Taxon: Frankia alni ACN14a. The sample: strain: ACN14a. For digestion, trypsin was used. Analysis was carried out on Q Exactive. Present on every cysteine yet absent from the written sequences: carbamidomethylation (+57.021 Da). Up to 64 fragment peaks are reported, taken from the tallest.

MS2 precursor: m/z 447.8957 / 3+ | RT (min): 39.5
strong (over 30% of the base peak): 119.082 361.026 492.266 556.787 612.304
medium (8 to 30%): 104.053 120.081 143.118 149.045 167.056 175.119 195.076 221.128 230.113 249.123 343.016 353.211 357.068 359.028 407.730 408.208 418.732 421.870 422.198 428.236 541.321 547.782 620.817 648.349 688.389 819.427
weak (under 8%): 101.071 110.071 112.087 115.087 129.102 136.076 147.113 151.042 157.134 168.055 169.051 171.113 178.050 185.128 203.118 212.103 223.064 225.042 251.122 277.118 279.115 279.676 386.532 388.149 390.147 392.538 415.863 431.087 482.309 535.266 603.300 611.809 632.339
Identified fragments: {"y1": 175.119, "y4²⁺": 279.676, "y5²⁺": 353.211, "y6²⁺": 418.732, "y7²⁺": 492.266, "y8²⁺": 556.787, "y9²⁺": 620.817, "b2": 230.113, "y3-NH3": 428.236, "y4-NH3": 541.321, "y5-NH3": 688.389, "y6-NH3": 819.427, "y8-H2O²⁺": 547.782, "y9-H2O²⁺": 611.809, "y9-NH3²⁺": 612.304, "b2-H2O": 212.103, "internal EF-CO": 249.123, "internal FM-CO": 251.122, "internal EF": 277.118, "internal FM": 279.115, "immonium Q": 101.071, "immonium M": 104.053, "immonium R-NH3": 112.087, "immonium F": 120.081}
Suggested sequence: TQEFMFLNRR
Estimated probability: 99%
Modifications: none; Molecular formula: C59H92N18O16S; Matched intensity: 51%; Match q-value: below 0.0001; Protein: Acyl-CoA hydratase (FRAAL0396, Q0RTM7); Residues: 162-171; Protein's organism: Frankia alni; Measured neutral mass: 1340.665 Da